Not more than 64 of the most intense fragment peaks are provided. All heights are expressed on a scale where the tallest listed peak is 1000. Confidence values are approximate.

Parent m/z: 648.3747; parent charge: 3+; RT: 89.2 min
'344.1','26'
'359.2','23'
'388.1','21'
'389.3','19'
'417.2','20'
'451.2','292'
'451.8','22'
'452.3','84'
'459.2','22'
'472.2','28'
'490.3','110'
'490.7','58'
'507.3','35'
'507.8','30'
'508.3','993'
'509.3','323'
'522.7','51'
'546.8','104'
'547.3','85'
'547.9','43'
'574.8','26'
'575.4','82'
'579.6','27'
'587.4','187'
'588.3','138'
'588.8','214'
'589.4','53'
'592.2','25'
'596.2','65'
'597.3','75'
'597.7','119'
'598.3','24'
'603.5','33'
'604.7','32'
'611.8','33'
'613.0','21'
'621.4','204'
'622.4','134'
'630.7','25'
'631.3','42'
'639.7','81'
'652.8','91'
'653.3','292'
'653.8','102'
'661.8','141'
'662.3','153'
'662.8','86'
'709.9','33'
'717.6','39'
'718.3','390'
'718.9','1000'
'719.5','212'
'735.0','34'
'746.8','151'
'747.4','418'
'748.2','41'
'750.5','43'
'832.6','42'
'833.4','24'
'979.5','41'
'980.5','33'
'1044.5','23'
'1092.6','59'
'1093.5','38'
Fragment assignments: 718.9 -> b11(2+); 508.3 -> y2; 509.3 -> y2 M+1; 451.2 -> y1; 621.4 -> y3; 662.3 -> b10(2+); 746.8 -> b12(2+); 597.7 -> b9(2+); 490.3 -> b7(2+) or y2-18; 546.8 -> b8(2+); 652.8 -> b10-18(2+); 1092.6 -> b8; 750.5 -> y4; 832.6 -> b6; 979.5 -> b7; 717.6 -> b5; 1093.5 -> b8 M+1; 980.5 -> b7 M+1
Possible peptides:
1. [TMTpro]-AAGNVDFLTELGK[TMTpro] - near certain, 99%
Modified residues: a TMTpro tag on the N-terminus and a TMTpro tag on K13
Molecular formula: C75[13C]14H145N17[15N]4O26
Theoretical neutral mass: 1942.1021 Da
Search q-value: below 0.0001
Protein match: Riboflavin biosynthesis protein (KY5_5856, A0A291QHB0)
Neutral mass: 1942.102 Da
Order not fixed by the main ion series: A1-V5

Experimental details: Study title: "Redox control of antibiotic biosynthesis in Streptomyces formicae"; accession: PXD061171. The biological material was derived from Streptomyces formicae. The proteins were cleaved with trypsin. The spectra come from Orbitrap Eclipse, and fragmentation was by CID. The fragment scans are low resolution (about ±0.5 m/z).